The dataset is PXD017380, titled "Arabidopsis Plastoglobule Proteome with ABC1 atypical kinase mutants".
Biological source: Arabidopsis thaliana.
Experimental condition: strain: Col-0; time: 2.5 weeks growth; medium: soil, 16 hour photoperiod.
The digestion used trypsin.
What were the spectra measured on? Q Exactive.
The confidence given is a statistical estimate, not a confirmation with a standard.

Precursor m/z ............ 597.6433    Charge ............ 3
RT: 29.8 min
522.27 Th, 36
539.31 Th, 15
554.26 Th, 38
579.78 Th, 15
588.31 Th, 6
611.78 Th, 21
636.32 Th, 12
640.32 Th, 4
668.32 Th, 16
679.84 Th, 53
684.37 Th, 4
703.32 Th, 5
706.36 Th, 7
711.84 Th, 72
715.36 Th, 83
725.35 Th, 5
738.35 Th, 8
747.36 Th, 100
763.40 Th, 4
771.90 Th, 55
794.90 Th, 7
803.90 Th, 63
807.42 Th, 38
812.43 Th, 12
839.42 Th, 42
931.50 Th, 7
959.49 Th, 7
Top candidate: IAIASLDGTEVGGREM[+15.9949]R - good, 90%
PTMs: oxidation on M16; Elemental formula: C73H127N23O27S; Explained intensity: 88%; Bonds covered: 7 of 16; Neutral mass: 1789.908 Da
Identified fragments:
| m/z | ion |
|---|---|
| 747.36 | y14^2+ |
| 715.36 | y14-CH4SO^2+ |
| 711.84 | y13^2+ |
| 803.90 | y15^2+ |
| 771.90 | y15-CH4SO^2+ |
| 679.84 | y13-CH4SO^2+ |
| 839.42 | y16^2+ |
| 554.26 | y10^2+ |
| 807.42 | y16-CH4SO^2+ |
| 522.27 | y10-CH4SO^2+ |
| 611.78 | y11^2+ |
| 668.32 | y12^2+ |
| 579.78 | y11-CH4SO^2+ |
| 738.35 | y14-H2O^2+ |
| 794.90 | y15-H2O^2+ |